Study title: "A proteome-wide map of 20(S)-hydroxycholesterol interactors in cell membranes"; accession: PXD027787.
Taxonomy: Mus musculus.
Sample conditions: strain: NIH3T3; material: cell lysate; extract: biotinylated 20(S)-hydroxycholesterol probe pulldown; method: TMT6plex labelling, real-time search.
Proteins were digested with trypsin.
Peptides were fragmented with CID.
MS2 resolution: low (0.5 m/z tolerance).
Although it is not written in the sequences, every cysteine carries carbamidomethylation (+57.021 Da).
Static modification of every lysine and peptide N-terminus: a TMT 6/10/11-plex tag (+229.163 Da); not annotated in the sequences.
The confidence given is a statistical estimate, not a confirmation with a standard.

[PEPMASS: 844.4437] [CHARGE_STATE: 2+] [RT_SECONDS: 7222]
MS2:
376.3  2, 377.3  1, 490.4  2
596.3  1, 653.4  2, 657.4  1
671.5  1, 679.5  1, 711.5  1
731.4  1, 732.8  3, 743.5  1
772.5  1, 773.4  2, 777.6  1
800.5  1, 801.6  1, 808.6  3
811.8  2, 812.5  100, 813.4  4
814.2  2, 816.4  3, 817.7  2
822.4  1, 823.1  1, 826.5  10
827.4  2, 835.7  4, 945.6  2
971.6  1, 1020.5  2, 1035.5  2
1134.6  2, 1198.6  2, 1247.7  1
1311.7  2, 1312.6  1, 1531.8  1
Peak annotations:
mz,ion
376.3,y1
490.4,b2
653.4,b3
816.4,b4
835.7,parent-18(2+)
945.6,b5
1198.6,y7
Leading candidate: FLYYEM[+15.9949]GYK
Match probability: 90%
Modifications: oxidation on M6
Chemical formula: C76[13C]8H120N12[15N]2O20S
Calculated monoisotopic mass: 1686.8733 Da
Error: -0.3 ppm
Intensity explained: 10%
Backbone bonds with an ion: 5 of 8
Source protein: Glycerol-3-phosphate dehydrogenase, mitochondrial (Gpd2, Q64521)
Protein positions: 598-606
Species: Mus musculus
Residues whose order the peaks leave open: F1-L2, M6-Y8